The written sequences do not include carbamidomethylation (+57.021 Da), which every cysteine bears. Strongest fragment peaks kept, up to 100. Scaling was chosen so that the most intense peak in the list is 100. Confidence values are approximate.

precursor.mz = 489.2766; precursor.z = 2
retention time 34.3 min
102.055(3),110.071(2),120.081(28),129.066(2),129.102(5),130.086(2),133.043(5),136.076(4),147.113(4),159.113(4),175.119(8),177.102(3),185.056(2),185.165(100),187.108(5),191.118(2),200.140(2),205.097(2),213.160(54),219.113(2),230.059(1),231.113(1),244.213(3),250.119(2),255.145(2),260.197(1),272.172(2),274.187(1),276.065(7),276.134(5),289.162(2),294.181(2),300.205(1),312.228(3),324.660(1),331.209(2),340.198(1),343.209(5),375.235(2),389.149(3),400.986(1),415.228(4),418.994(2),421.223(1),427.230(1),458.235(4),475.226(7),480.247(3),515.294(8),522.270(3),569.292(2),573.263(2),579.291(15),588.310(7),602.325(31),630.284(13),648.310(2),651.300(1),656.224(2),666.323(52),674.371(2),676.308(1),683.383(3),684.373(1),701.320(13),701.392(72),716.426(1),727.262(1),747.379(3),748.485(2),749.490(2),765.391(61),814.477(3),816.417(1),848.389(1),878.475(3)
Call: VIVSGTM(ox)VR (99%)
Modified residues: oxidation on M7
Elemental formula: C41H76N12O13S
Theoretical neutral mass: 976.5376 Da
Precursor mass error: +1.1 ppm
Intensity explained: 70%
Cleavages seen: 8 of 8
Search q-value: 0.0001
Precursor neutral mass: 976.539 Da
Stretches of unproven order: none
Peaks accounted for: 185.17 a2+, 701.39 y7-CH4SO+, 765.39 y7+, 213.16 b2+, 666.32 y6+, 602.33 y6-CH4SO+, 579.29 y5+, 515.29 y5-CH4SO+, 175.12 y1+, 187.11 int. VS, 159.11 int. VS-CO, 878.48 y8+, 814.48 y8-CH4SO+, 747.38 y7-H2O+, 522.27 y4+, 312.23 b3+, 648.31 y6-H2O+, 274.19 y2+, 324.66 y6-H2O++, 421.22 y3+

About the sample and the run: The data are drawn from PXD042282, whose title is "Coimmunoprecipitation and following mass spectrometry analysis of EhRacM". The sample was sourced from Entamoeba histolytica HM-1:IMSS. The sample: strain: HM-1:IMSS; material: trophozoites; genotype: empty vector (pEhEx-HA mock); treatment: DSP crosslinking; medium: BIS medium; extract: anti-HA co-immunoprecipitation eluate. The peptides come from proteins digested with trypsin. The mass spectrometer was Orbitrap Fusion Lumos.